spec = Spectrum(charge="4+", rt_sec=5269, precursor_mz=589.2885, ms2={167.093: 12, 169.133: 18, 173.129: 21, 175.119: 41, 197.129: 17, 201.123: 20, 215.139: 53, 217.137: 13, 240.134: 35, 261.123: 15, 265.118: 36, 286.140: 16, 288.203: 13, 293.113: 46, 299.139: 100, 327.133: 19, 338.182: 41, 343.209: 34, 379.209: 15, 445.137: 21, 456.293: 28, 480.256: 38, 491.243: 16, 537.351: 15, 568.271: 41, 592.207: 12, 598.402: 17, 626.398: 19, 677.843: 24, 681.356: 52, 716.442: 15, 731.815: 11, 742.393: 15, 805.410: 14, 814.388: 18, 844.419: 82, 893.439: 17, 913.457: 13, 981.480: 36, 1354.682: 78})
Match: YYEISSEKPYIHYLTEYR [confident]
Molecular formula: C111H156N24O33 | Calculated monoisotopic mass: 2353.1267 Da | Mass error: -0.8 ppm | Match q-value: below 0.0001 | Precursor neutral mass: 2353.125 Da | Stretches of unproven order: E3-I4, S5-K8, P9-I11, T15-E16
Annotated peaks:
173.129,int(IS-CO)
175.119,y1
197.129,int(LT-H2O)
201.123,int(IS)
215.139,int(LT)
261.123,int(PY)
265.118,int(YE-CO)
293.113,int(YE)
299.139,a2
327.133,b2
338.182,y2
491.243,y7++
568.271,y4
677.843,y10++
681.356,y5
844.419,y6
893.439,y14++
981.480,y7
1354.682,y10

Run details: The sample is from Dicentrarchus labrax. Conditions of this sample: material: liver; time: 85 days of feeding. Proteolysis: trypsin. Tandem mass spectra were obtained on Q Exactive.